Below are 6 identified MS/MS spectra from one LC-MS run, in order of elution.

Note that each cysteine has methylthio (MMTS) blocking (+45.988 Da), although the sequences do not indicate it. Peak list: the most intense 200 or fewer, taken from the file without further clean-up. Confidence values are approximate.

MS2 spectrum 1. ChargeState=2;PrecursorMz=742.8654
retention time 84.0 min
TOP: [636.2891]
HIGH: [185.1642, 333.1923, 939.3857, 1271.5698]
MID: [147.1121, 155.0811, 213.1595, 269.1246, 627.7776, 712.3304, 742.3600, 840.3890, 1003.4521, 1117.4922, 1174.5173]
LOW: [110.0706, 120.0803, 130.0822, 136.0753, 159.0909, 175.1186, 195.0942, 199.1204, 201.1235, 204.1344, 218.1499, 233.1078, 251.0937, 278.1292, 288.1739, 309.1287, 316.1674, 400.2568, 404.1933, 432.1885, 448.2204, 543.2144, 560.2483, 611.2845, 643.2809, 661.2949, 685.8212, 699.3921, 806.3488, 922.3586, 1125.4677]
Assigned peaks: 147.11: y_1+ +K | 333.19: y_2+ +W | 448.22: y_3+ +D | 611.28: y_4+ +Y | 712.33: y_5+ +T | 840.39: y_6+ +Q | 1003.45: y_7+ +Y | 1117.49: y_8+ +N | 1174.52: y_9+ +G | 1271.57: y_10+ +P | 636.29: y_10++ | 685.82: y_11++ +V | 213.16: b_2+ +IV | 316.17: y_2-NH3+ | 627.78: y_10-NH3++ | 185.16: a_2+ | 742.36: p++ | 155.08: int(PG) | 269.12: int(PGN) | 432.19: int(PGNY) | 560.25: int(PGNYQ) | 661.29: int(PGNYQT) | 136.08: imm. Y | 159.09: imm. W
Sequence: IVPGNYQTYDWK via the M+1 peak
Match probability: 0.99
Elemental formula: C70H98N16O20 | Monoisotopic mass: 1482.7143 Da | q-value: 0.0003 | Observed mass: 1483.716 Da (M+1 peak)

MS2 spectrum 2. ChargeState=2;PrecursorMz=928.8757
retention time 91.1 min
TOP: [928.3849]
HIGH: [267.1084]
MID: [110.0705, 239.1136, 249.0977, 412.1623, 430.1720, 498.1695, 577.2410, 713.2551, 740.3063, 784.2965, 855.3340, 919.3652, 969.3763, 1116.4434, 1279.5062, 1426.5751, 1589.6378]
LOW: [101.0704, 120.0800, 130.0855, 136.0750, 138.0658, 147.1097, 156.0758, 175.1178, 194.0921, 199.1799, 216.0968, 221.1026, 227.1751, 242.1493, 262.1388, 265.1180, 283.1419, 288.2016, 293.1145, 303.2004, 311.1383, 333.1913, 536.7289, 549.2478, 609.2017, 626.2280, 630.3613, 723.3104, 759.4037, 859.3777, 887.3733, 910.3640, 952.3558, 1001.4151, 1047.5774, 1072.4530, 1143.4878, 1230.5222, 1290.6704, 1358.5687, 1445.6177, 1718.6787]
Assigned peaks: 262.14: y_2+ +DK | 498.17: y_4+ +SC | 626.23: y_5+ +Q | 713.26: y_6+ +S | 784.30: y_7+ +A | 855.33: y_8+ +A | 969.38: y_9+ +N | 1116.44: y_10+ +F | 1279.51: y_11+ +Y | 1426.58: y_12+ +F | 1589.64: y_13+ +Y | 1718.68: y_14+ +E | 267.11: b_2+ +HE | 430.17: b_3+ +Y | 577.24: b_4+ +F | 740.31: b_5+ +Y | 887.37: b_6+ +F | 1001.42: b_7+ +N | 1072.45: b_8+ +A | 536.73: b_8++ | 1143.49: b_9+ +A | 1230.52: b_10+ +S | 1358.57: b_11+ +Q | 1445.62: b_12+ +S | 723.31: b_12++ | 130.09: y_1-NH3+ | 609.20: y_5-NH3+ | 952.36: y_9-NH3+ | 249.10: b_2-H2O+ | 412.16: b_3-H2O+ | 239.11: a_2+ | 549.25: a_4+ | 859.38: a_6+ | 919.37: p-H2O++ | 216.10: int(SQ) | 265.12: int(EY-CO) | 283.14: int(YF-CO) | 293.11: int(EY) | 311.14: int(YF) | 101.07: imm. Q | 110.07: imm. H | 120.08: imm. F | 136.08: imm. Y
Sequence: HEYFYFNAASQSCDK via the M+1 peak
Match probability: 0.99
Elemental formula: C82H110N20O26S2 | Monoisotopic mass: 1854.7342 Da | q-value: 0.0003 | Observed mass: 1855.737 Da (M+1 peak)

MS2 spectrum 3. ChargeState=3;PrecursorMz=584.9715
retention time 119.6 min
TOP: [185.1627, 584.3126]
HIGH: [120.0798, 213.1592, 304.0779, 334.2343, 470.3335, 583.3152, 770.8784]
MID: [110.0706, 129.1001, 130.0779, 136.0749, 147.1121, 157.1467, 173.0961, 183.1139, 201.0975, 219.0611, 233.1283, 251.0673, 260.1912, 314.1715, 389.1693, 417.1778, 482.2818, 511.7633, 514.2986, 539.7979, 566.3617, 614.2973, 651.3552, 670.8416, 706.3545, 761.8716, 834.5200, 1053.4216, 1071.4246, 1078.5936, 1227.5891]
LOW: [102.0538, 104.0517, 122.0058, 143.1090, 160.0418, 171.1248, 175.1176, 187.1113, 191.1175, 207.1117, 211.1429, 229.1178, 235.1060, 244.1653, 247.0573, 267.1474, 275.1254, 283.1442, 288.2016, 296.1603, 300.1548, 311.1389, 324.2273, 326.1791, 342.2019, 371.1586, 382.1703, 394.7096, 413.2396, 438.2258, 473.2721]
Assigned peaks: 147.11: y_1+ +K | 470.33: y_4+ +PLI | 834.52: y_7+ +HNI | 482.28: y_8++ +E | 1078.59: y_9+ +N(deam) | 539.80: y_9++ | 1227.59: y_10+ +C | 614.30: y_10++ | 670.84: y_11++ +L | 706.35: y_12++ +A | 770.88: y_13++ +E | 213.16: b_2+ +LV | 342.20: b_3+ +E | 413.24: b_4+ +A | 761.87: y_13-H2O++ | 185.16: a_2+ | 211.14: int(IP) | 229.12: int(VE) | 296.16: int(EAL-H2O) | 300.15: int(VEA) | 314.17: int(EAL) | 324.23: int(IPL) | 102.05: imm. E | 110.07: imm. H
Sequence: LVEALCN(deam)EHNIPLIK
Match probability: 0.98
Elemental formula: C77H129N19O23S2 | Monoisotopic mass: 1751.8950 Da | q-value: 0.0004 | Observed mass: 1751.893 Da

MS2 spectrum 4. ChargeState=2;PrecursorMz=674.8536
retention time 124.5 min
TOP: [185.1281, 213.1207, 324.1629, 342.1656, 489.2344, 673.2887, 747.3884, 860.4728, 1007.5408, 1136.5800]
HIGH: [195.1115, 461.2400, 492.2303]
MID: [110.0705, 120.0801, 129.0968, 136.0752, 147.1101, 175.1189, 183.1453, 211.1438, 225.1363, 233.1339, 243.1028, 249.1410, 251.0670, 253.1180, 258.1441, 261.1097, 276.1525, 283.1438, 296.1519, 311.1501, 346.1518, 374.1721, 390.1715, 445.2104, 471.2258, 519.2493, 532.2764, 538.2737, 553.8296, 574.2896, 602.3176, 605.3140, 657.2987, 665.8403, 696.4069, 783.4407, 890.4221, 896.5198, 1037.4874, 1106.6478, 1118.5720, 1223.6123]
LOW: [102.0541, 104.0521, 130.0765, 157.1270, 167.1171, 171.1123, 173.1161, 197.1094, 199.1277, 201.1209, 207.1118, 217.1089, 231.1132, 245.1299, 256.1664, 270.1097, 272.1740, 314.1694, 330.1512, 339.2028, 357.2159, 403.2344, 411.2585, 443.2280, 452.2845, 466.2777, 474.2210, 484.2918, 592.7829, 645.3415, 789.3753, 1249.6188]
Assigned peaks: 147.11: y_1+ +K | 276.15: y_2+ +E | 492.23: y_4+ +TD | 605.31: y_5+ +I | 747.39: y_7+ +AA | 860.47: y_8+ +I | 1007.54: y_9+ +F | 1136.58: y_10+ +E | 1223.61: y_11+ +S | 213.12: b_2+ +(+26)-VS | 342.17: b_3+ +E | 489.23: b_4+ +F | 602.32: b_5+ +I | 258.14: y_2-H2O+ | 474.22: y_4-H2O+ | 1118.57: y_10-H2O+ | 195.11: b_2-H2O+ | 471.23: b_4-H2O+ | 185.13: a_2+ | 314.17: a_3+ | 461.24: a_4+ | 665.84: p-H2O++ | 256.17: int(IAA) | 357.22: int(AAIT) | 403.23: int(FIAA) | 102.05: imm. E | 120.08: imm. F
Sequence: (+26)-VSEFIAAITDEK
Match probability: 0.90
Monoisotopic mass: 1347.6922 Da | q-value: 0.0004 | Observed mass: 1347.693 Da

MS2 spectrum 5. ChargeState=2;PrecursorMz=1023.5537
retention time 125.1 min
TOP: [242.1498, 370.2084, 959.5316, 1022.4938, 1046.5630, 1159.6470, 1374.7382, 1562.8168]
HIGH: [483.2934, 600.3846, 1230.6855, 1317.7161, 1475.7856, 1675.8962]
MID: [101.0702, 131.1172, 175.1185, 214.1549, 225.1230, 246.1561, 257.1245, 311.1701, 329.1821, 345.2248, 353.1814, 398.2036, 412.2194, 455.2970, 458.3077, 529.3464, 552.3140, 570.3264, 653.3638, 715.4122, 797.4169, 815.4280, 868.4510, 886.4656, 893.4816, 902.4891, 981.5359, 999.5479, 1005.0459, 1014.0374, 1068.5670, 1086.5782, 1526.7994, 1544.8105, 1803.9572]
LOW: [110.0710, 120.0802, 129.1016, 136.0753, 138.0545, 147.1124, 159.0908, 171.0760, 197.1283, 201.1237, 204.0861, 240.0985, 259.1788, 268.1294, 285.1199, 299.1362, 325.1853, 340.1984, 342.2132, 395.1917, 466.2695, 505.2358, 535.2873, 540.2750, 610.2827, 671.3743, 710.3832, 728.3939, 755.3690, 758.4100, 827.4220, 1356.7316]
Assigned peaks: 175.12: y_1+ +R | 246.16: y_2+ +A | 345.22: y_3+ +V | 458.31: y_4+ +L | 529.35: y_5+ +A | 600.38: y_6+ +A | 715.41: y_7+ +D | 959.53: y_9+ +PF | 1046.56: y_10+ +S | 1159.65: y_11+ +L | 1230.69: y_12+ +A | 1317.72: y_13+ +S | 1374.74: y_14+ +G | 1475.79: y_15+ +T | 1562.82: y_16+ +S | 1675.90: y_17+ +L | 1803.96: y_18+ +Q | 902.49: y_18++ | 242.15: b_2+ +LQ | 370.21: b_3+ +Q | 483.29: b_4+ +L | 570.33: b_5+ +S | 671.37: b_6+ +T | 728.39: b_7+ +G | 815.43: b_8+ +S | 886.47: b_9+ +A | 999.55: b_10+ +L | 1086.58: b_11+ +S | 1356.73: y_14-H2O+ | 1544.81: y_16-H2O+ | 893.48: y_18-H2O++ | 225.12: b_2-NH3+ | 353.18: b_3-NH3+ | 466.27: b_4-NH3+ | 552.31: b_5-H2O+ | 653.36: b_6-H2O+ | 710.38: b_7-H2O+ | 797.42: b_8-H2O+ | 868.45: b_9-H2O+ | 981.54: b_10-H2O+ | 1068.57: b_11-H2O+ | 214.15: a_2+ | 342.21: a_3+ | 455.30: a_4+ | 201.12: int(LS) | 257.12: int(QQ) | 311.17: int(QLS-H2O) | 329.18: int(QLS) | 101.07: imm. Q | 120.08: imm. F
Sequence: LQQLSTGSALSPFDAALVAR via the M+1 peak
Match probability: 0.99
Elemental formula: C90H149N25O29 | Monoisotopic mass: 2044.0953 Da | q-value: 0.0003 | Observed mass: 2045.093 Da (M+1 peak)

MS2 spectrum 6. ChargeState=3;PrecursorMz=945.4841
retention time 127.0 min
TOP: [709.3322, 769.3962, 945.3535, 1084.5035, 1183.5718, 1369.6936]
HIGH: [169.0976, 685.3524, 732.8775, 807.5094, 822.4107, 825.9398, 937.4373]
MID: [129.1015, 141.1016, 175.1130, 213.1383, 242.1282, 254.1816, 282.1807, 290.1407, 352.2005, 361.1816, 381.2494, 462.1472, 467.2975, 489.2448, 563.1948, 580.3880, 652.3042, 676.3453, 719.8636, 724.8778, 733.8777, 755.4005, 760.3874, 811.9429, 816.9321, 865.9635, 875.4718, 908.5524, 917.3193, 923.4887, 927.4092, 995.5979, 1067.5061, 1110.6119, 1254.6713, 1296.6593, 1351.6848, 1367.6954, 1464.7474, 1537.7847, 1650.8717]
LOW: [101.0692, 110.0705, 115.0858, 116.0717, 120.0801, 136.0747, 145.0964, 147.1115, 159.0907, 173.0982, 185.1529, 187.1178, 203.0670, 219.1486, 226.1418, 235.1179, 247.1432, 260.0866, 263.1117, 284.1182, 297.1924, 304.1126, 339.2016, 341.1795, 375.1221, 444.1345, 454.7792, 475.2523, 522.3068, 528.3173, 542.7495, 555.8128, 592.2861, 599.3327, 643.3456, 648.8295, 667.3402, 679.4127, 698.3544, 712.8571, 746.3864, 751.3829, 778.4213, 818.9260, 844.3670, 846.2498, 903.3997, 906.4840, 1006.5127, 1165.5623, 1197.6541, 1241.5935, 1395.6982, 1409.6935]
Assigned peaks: 361.18: y_3+ +ADR | 489.24: y_4+ +Q | 652.30: y_5+ +Y | 709.33: y_6+ +G | 822.41: y_7+ +I | 937.44: y_8+ +D | 1084.50: y_9+ +F | 542.75: y_9++ | 1183.57: y_10+ +V | 592.29: y_10++ | 1296.66: y_11+ +I | 648.83: y_11++ | 1367.70: y_12+ +A | 1464.75: y_13+ +P | 732.88: y_13++ | 467.30: b_4+ | 580.39: b_5+ +L | 807.51: b_7+ +QV | 908.55: b_8+ +T | 454.78: b_8++ | 995.60: b_9+ +S | 1110.61: b_10+ +D | 555.81: b_10++ | 1197.65: b_11+ +S | 599.33: b_11++ | 1254.67: b_12+ +G | 1369.69: b_13+ +D | 685.35: b_13++ | 1537.78: b_15+ +PA | 769.40: b_15++ | 1650.87: b_16+ +I | 825.94: b_16++ | 875.47: b_17++ +V | 1006.51: b_19++ +FD | 1165.56: y_10-H2O+ | 169.10: b_3-NH3++ | 282.18: b_5-NH3++ | 1351.68: b_13-H2O+ | 676.35: b_13-H2O++ | 724.88: b_14-H2O++ | 760.39: b_15-H2O++ | 816.93: b_16-H2O++ | 203.07: int(SD) | 219.15: int(VF-CO) | 247.14: int(VF) | 260.09: int(DSG) | 304.11: int(TSD) | 339.20: int(PQI) | 381.25: int(PAIV) | 475.25: int(IVFD) | 528.32: int(PAIVF) | 643.35: int(PAIVFD) | 679.41: int(PQILQV) | 120.08: imm. F | 136.07: imm. Y
Sequence: KPQILQVTSDSGDPAIVFDIGYQADR via the M+1 peak
Match probability: 0.99
Elemental formula: C125H197N33O42 | Monoisotopic mass: 2832.4294 Da | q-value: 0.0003 | Observed mass: 2833.430 Da (M+1 peak)

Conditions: The sample was obtained from Heligmosomoides polygyrus bakeri. Experimental condition: material: excretory-secretory products; time: L4 stage (6 days post infection). Enzyme used for proteolysis: trypsin. What were the spectra measured on? LTQ Orbitrap Elite.